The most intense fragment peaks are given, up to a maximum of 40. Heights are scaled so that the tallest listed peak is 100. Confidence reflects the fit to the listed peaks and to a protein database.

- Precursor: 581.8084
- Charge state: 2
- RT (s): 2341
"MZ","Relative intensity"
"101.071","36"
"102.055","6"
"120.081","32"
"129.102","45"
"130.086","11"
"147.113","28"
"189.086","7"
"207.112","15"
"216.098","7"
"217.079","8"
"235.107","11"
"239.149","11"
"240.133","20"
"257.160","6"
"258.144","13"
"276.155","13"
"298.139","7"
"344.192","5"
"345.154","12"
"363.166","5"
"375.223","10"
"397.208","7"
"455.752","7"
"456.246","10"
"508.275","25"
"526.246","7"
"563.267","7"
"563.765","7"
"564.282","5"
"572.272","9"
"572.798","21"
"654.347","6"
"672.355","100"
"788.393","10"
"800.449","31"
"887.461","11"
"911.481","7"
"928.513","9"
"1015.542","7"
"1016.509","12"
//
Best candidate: FSQKPAEVEK
Posterior probability: 0.99
Other candidates: none
Modifications: none
Error: -0.6 ppm
Share of listed intensity explained: 88%
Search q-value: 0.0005
Observed mass: 1161.602 Da
Peptide ends: one end was not made by the enzyme
Order taken from the database: P5-E7
Fragment matches: 101.071 [immonium Q] | 102.055 [immonium E] | 120.081 [immonium F] | 129.102 [y1-H2O] | 130.086 [y1-NH3] | 147.113 [y1] | 207.112 [a2] | 216.098 [internal SQ] | 235.107 [b2] | 257.160 [internal QK] | 258.144 [y2-H2O] | 276.155 [y2] | 298.139 [internal PAE] | 344.192 [internal SQK] | 345.154 [b3-H2O] | 363.166 [b3] | 375.223 [y3] | 397.208 [internal PAEV] | 455.752 [y8-H2O²⁺] | 456.246 [y8-NH3²⁺] | 508.275 [y9²⁺] | 526.246 [internal PAEVE] | 572.798 [precursor-H2O²⁺] | 654.347 [y6-H2O] | 672.355 [y6] | 788.393 [b7] | 800.449 [y7] | 887.461 [b8] | 911.481 [y8-NH3] | 928.513 [y8] | 1015.542 [y9] | 1016.509 [b9]

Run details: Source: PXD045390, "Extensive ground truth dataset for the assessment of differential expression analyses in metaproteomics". Proteins were proteolysed with trypsin. How were the spectra acquired? On Orbitrap Exploris 480, using HCD.